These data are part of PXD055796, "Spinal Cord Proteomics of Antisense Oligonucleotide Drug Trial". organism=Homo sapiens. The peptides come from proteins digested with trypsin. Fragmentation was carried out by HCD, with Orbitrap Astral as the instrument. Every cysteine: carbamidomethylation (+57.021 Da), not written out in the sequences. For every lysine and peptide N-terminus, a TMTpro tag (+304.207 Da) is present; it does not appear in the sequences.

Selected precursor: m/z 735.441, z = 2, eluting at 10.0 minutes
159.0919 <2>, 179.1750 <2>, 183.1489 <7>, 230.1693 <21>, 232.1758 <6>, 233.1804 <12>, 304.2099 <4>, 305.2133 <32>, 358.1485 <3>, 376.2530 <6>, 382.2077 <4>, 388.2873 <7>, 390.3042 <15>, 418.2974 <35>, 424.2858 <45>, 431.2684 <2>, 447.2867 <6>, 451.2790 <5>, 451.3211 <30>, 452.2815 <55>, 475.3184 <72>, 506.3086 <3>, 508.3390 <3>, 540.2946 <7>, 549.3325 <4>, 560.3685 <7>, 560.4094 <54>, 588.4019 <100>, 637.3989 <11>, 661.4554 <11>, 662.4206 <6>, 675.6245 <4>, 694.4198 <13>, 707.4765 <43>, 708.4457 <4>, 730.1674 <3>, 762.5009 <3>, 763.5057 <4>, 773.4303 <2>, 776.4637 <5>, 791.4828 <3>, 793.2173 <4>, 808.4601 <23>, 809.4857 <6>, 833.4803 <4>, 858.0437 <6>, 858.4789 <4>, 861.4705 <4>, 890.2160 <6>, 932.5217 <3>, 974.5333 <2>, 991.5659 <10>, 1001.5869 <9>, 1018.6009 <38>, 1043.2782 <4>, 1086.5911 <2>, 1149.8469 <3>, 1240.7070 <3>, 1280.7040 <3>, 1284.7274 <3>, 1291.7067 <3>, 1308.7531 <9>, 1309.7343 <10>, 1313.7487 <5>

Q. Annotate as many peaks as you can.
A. W immonium at 159.09; whole tag at 305.21; int(NGW) at 358.15; int(PING) at 382.21; a1 at 424.29; y1 at 451.32; b1 at 452.28; b2 at 549.33; y2 at 637.40; b3 at 662.42; y3 at 694.42; b4 at 776.46; y4 at 808.46; b5 at 833.48; y6-NH3 at 1001.59; y6 at 1018.60

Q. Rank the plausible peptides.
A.
#1 FPINGWK - 99%

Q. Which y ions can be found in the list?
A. y1, y2, y3, y4 and y6.

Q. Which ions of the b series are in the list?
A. b1, b2, b3, b4 and b5.

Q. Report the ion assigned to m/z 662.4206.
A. The signal at m/z 662.4206 corresponds to b3, namely the first 3 residues (FPI), charge 1+.